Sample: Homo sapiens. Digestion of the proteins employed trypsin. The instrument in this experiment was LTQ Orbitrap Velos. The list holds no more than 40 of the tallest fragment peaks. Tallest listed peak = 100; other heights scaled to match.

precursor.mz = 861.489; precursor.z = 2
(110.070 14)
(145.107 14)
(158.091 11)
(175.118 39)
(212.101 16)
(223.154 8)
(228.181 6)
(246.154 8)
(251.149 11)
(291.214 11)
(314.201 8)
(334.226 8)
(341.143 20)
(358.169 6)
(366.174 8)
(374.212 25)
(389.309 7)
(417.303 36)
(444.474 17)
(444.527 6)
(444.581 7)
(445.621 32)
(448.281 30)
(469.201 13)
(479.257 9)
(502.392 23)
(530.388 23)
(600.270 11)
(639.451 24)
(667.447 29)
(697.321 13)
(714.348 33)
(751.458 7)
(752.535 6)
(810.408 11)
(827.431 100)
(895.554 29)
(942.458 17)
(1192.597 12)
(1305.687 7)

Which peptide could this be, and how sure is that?
[iTRAQ4plex]-K[iTRAQ4plex]IHIDLPNEQAR
Confidence in the match: confident, 99%

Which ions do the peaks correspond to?
827.431 y7 | 175.118 y1 | 417.303 b1 | 714.348 y6 | 895.554 b5 | 667.447 b3 | 374.212 y3 | 639.451 a3 | 502.392 a2 | 530.388 b2 | 341.143 internal PNE | 942.458 y8 | 212.101 internal PN | 145.107 tag ion | 110.070 H immonium | 697.321 y6-NH3 | 469.201 internal PNEQ | 1192.597 y10 | 810.408 y7-NH3 | 600.270 y5-NH3 | 158.091 y1-NH3 | 251.149 internal IH | 479.257 internal IHID | 366.174 internal HID | 246.154 y2 | 223.154 internal IH-CO | 1305.687 y11 | 389.309 a1

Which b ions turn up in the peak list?
b1, b2, b3 and b5.